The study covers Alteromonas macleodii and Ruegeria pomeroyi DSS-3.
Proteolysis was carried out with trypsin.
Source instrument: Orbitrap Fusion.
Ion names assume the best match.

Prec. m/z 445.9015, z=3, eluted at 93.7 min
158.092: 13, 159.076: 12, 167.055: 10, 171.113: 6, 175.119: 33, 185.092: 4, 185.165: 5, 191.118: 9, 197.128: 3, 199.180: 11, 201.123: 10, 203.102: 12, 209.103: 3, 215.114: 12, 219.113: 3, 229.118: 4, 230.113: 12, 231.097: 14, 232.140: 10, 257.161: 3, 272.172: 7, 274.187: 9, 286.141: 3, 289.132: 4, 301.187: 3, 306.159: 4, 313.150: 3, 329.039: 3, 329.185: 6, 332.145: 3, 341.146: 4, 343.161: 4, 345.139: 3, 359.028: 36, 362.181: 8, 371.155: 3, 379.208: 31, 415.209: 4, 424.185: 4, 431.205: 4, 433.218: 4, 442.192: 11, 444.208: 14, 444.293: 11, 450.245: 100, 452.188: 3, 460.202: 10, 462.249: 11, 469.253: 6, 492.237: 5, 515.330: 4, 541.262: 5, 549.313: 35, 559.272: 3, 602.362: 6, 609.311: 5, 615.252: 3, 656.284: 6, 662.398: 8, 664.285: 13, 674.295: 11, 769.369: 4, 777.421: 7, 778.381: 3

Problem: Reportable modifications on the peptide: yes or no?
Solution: No, nothing to report.

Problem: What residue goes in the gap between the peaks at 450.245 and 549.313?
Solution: Gap of 99.068 observed, consistent with residue mass 99.068 for valine (V).

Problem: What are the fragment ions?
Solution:
| m/z | ion |
|---|---|
| 158.092 | y1-NH3 |
| 159.076 | int(TG) |
| 171.113 | int(AV) |
| 175.119 | y1 |
| 191.118 | int(AF-CO) |
| 201.123 | int(DL-CO) |
| 203.102 | a2 |
| 215.114 | y2-NH3 |
| 219.113 | int(AF) |
| 229.118 | int(DL) |
| 230.113 | int(TGA) |
| 231.097 | b2 |
| 232.140 | y2 |
| 286.141 | int(AVD) |
| 332.145 | b3 |
| 343.161 | int(GAVD) |
| 362.181 | y3-NH3 |
| 371.155 | b4-H2O |
| 379.208 | y3 |
| 433.218 | y4-NH3 |
| 442.192 | b5-H2O |
| 450.245 | y4 |
| 460.202 | b5 |
| 541.262 | b6-H2O |
| 549.313 | y5 |
| 559.272 | b6 |
| 609.311 | y12-NH3²⁺ |
| 656.284 | b7-H2O |
| 662.398 | y6 |
| 674.295 | b7 |
| 769.369 | b8-H2O |
| 777.421 | y7 |

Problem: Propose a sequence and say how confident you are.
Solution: TETGAVDLVAFGR
Confidence in the match: 99%

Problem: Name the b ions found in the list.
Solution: b2, b3, b5, b6 and b7.

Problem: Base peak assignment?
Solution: m/z 450.245 is labelled y4, which refers to the last 4 residues (AFGR), charge 1+.